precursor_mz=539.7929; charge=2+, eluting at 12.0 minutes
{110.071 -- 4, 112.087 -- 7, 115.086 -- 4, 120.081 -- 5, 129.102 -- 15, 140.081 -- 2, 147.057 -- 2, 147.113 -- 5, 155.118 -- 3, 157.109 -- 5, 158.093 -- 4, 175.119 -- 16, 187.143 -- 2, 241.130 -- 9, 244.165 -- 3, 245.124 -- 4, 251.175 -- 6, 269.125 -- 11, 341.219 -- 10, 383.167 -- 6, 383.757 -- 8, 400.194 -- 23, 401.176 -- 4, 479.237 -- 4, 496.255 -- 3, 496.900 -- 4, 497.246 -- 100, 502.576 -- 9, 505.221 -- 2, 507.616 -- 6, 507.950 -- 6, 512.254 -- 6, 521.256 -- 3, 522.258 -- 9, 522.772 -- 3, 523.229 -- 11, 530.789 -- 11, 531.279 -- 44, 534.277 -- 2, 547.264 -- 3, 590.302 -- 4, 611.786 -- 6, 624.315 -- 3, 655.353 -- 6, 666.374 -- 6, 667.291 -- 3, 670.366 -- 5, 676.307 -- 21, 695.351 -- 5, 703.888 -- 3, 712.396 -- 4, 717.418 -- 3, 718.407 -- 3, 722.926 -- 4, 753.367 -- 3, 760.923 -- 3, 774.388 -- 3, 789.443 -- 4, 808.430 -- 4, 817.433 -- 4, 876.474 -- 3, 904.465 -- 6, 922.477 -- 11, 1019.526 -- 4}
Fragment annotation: 175.119: y(1), 496.255: y(4), 624.315: y(6), 695.351: y(7), 808.430: y(8), 922.477: y(9), 670.366: b(7), 817.433: b(8), 904.465: b(9), 157.109: y(1)-H2O, 158.093: y(1)-NH3, 245.124: y(2)-NH3, 789.443: a(8), 876.474: a(9), 530.789: parent-H2O++, 531.279: parent-NH3++, 112.087: imm(R-NH3), 120.081: imm(F)
Interpretation: RNIAAGSFSR
Probability correct: 99%
Mods: none
Molecular formula: C45H75N17O14
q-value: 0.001
Observed mass: 1077.571 Da
Termini: one end was not made by the enzyme

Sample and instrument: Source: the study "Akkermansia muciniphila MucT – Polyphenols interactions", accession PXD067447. Sample from Akkermansia muciniphila ATCC BAA-835. The sample: strain: MucT (ATCC BAA-835); material: cells; medium: basal medium; treatment: vehicle control; time: 21 h. Digestion enzyme: trypsin. Instrument and fragmentation method: Orbitrap Exploris 480, HCD.